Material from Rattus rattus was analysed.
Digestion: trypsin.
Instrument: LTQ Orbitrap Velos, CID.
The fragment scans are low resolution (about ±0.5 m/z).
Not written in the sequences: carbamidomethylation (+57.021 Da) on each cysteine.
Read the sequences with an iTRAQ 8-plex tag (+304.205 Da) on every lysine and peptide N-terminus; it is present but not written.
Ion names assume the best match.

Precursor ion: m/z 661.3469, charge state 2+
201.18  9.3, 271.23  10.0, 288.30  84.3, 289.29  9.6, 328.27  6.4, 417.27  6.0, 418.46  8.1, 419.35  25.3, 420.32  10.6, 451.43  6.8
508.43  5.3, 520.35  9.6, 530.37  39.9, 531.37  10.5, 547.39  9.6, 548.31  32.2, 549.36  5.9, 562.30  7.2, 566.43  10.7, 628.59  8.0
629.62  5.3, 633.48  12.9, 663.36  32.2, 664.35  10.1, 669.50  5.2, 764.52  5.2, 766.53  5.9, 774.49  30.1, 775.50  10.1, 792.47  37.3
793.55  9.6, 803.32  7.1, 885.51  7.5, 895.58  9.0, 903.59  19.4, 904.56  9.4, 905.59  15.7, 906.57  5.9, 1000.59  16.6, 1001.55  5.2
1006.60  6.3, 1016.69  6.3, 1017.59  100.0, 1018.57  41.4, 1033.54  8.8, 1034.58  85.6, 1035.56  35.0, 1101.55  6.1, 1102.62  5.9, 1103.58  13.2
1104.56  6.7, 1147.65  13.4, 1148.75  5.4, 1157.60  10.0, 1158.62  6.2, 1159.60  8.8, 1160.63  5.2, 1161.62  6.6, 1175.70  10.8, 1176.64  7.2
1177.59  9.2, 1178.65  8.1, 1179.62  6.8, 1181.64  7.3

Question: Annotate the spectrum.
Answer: 288.30: y2 | 417.27: y3 | 530.37: y4 | 774.49: y6 | 903.59: y7 | 419.35: b1 | 548.31: b2 | 663.36: b3 | 792.47: b4 | 905.59: b5 | 1034.58: b6 | 1147.65: b7 | 271.23: y2-NH3 | 885.51: y7-H2O | 1016.69: b6-H2O | 1017.59: b6-NH3 | 520.35: a2 | 764.52: a4 | 1006.60: a6 | 549.36: b2+i | 664.35: b3+i | 775.50: y6+i | 793.55: b4+i | 904.56: y7+i | 906.57: b5+i | 1018.57: b6-NH3+i | 1035.56: b6+i | 1148.75: b7+i

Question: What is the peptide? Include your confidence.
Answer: NEDELELR, high, 99%

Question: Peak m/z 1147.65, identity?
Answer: The ion b7 gives the peak at m/z 1147.65; it corresponds to the first 7 residues (NEDELEL), charge 1+.

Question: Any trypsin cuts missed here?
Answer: Missed cleavages: none.

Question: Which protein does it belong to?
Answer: Sorbin and SH3 domain-containing protein 2 (Sorbs2, O35413, Rattus norvegicus), residues 1152 to 1159 (not unique: other genes encoding it, 1).

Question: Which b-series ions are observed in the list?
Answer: b1, b2, b3, b4, b5, b6 and b7.